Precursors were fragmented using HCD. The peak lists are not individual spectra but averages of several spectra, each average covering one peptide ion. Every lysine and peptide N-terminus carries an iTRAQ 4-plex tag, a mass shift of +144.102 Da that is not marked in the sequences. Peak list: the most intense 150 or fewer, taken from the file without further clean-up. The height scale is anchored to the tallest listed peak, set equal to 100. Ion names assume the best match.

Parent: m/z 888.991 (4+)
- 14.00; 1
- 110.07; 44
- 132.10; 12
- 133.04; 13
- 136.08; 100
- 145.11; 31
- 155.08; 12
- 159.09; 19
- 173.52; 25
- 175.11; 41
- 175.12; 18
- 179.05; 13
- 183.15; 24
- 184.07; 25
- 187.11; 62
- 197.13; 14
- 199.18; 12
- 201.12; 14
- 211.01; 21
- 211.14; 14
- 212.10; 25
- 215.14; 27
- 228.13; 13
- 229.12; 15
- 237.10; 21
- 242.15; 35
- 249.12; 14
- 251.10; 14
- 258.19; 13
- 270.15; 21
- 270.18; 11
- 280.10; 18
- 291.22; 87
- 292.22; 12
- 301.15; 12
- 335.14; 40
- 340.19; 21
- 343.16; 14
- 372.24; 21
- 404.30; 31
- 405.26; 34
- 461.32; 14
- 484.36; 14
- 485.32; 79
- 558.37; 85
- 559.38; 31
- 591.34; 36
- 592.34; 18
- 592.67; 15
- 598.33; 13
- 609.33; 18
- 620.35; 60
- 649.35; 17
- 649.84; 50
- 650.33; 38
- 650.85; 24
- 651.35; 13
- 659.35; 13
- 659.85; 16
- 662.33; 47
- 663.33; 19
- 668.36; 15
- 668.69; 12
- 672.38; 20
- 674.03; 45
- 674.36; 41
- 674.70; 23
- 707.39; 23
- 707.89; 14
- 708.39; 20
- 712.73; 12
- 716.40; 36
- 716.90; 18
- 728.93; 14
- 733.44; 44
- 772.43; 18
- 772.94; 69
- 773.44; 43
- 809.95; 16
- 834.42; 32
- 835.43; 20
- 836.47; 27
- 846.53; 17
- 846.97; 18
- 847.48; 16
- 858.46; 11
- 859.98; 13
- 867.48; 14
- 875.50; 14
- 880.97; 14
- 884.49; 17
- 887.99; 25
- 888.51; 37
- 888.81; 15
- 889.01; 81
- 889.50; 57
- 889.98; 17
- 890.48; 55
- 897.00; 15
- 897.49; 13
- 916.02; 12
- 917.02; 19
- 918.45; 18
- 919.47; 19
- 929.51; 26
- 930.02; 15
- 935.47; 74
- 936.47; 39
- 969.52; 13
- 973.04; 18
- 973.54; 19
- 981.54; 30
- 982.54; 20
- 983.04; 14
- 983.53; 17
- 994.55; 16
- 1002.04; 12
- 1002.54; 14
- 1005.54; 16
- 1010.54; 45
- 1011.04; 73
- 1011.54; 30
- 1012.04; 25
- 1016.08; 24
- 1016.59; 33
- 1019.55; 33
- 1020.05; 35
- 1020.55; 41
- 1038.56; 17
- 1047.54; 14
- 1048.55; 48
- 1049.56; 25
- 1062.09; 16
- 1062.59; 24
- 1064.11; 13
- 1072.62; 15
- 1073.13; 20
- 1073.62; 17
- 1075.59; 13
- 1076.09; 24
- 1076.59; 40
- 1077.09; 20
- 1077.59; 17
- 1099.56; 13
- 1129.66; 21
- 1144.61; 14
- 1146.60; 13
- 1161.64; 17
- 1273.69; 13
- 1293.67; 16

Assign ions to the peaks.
{"291.22": "y1 +K", "405.26": "y2 +N", "591.34": "y3 +W", "834.42": "y5 +NE", "935.47": "y6 +T", "1048.55": "y7 +I", "1161.64": "y8 +L", "372.24": "b2 +NI", "485.32": "b3 +L", "981.54": "b8", "609.33": "b10++ +VH", "659.85": "b11++ +T", "716.40": "b12++ +L", "772.94": "b13++ +I", "897.00": "b15++ +FT", "598.33": "b15+++", "1019.55": "b18++ +TSG", "1076.09": "b19++ +L", "918.45": "y6-NH3", "1144.61": "y8-NH3", "1062.59": "b9-H2O", "707.39": "b12-H2O++", "1010.54": "b18-H2O++", "1011.04": "b18-NH3++", "884.49": "parent-H2O++++", "110.07": "imm(H)", "159.09": "imm(W)", "145.11": "cleaved tag", "292.22": "y1 isotope", "592.34": "y3 isotope", "707.89": "b12-H2O++ isotope", "708.39": "b12-H2O++ 2nd isotope", "716.90": "b12++ isotope", "773.44": "b13++ isotope", "835.43": "y5 isotope", "897.49": "b15++ isotope", "919.47": "y6-NH3 isotope", "936.47": "y6 isotope", "982.54": "b8 isotope", "983.53": "b8 2nd isotope", "1011.54": "b18-NH3++ isotope", "1012.04": "b18-NH3++ 2nd isotope", "1020.05": "b18++ isotope", "1020.55": "b18++ 2nd isotope", "1049.56": "y7 isotope", "1076.59": "b19++ isotope", "1077.09": "b19++ 2nd isotope", "1077.59": "b19++ 3rd isotope"}

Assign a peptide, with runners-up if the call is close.
- NILGSTNHVHTLIFTTSGLLQLITNEWNK | very strong, 99%

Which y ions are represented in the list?
y1, y2, y3, y5, y6, y7 and y8.

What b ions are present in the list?
b2, b3, b8, b10, b11, b12, b13, b15, b18 and b19.

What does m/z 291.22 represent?
m/z 291.22: y1, the last residue (K), charge 1+.